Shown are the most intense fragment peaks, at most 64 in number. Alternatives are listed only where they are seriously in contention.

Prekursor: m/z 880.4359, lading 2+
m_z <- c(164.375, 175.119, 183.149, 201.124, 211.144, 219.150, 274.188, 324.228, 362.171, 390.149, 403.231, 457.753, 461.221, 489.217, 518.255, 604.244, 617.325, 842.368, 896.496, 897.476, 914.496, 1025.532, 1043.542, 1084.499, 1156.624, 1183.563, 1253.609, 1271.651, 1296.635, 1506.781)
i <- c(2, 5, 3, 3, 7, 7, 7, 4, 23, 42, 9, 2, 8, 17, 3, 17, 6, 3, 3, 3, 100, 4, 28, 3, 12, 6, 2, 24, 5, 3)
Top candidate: C[+39.9949]VFVDLEPTVVDEVR (favoured)
Precursor neutral mass: 1758.857 Da
Annotated peaks:
  175.119 y1
  201.124 int(TV)
  274.188 y2
  362.171 int(FVD)
  390.149 b3
  403.231 y3
  457.753 y8++
  461.221 a4
  489.217 b4
  518.255 y4
  604.244 b5
  617.325 y5
  897.476 y8-NH3
  914.496 y8
  1025.532 y9-H2O
  1043.542 y9
  1156.624 y10
  1271.651 y11

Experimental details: Experimental condition: organism: Plasmodium falciparum; strain: NF54; extract: streptavidin pull-down of biotinylated proteins; method: nanoLC-MS/MS Orbitrap Exploris 480 DDA positive mode. Peptides were generated by digestion with trypsin. Tandem mass spectra were obtained by HCD.